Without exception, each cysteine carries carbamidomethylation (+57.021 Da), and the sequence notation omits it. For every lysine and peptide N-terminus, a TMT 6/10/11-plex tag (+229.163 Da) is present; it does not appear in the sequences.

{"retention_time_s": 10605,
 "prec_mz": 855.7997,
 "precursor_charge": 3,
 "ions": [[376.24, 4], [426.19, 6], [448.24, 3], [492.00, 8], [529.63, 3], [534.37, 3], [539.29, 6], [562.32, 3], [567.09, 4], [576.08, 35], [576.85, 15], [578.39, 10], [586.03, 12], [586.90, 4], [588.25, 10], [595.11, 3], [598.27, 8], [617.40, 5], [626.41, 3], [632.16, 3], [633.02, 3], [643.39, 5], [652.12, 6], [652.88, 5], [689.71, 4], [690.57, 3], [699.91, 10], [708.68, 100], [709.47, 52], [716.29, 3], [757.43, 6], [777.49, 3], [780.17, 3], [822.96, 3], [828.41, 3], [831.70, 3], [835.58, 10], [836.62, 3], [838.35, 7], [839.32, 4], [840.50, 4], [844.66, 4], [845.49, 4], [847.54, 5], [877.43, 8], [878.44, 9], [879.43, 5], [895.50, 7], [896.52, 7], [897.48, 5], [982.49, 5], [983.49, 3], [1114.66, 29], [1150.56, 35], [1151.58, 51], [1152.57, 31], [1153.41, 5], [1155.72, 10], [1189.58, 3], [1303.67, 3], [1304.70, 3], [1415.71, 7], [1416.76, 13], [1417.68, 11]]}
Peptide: SVLCSTPTINIPASPFM(+15.99)QK - 0.90
Chemical formula: C108[13C]8H191N25[15N]2O33S2
Calculated mass: 2564.3748 Da
Error: +1.0 ppm
Matched intensity: 36%
Protein's organism: Homo sapiens
Measured neutral mass: 2564.377 Da
What each peak is: 708.68 [b11^2+], 1150.56 [y8], 576.08 [y8^2+], 586.03 [b9-H2O^2+], 878.44 [y5-NH3], 877.43 [b6], 492.00 [y6^2+], 1415.71 [b11], 879.43 [y5-NH3 iso1], 982.49 [y6], 376.24 [y1], 983.49 [y6 iso1], 448.24 [y5^2+]

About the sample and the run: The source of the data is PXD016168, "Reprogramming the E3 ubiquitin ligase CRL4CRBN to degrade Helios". Derived from Homo sapiens. Recorded for this sample: run type: fraction series; strain: Jurkat; material: cells; health: T-cell acute lymphoblastic leukemia cell line; time: 4 hours; tmt channels: vehicle (DMSO) x3, ALV1 1 µM, ALV2 1 µM; fraction: 2. Digestion protease: trypsin. Which instrument and fragmentation? Orbitrap Fusion Lumos and CID. MS2 resolution: low (0.5 m/z tolerance).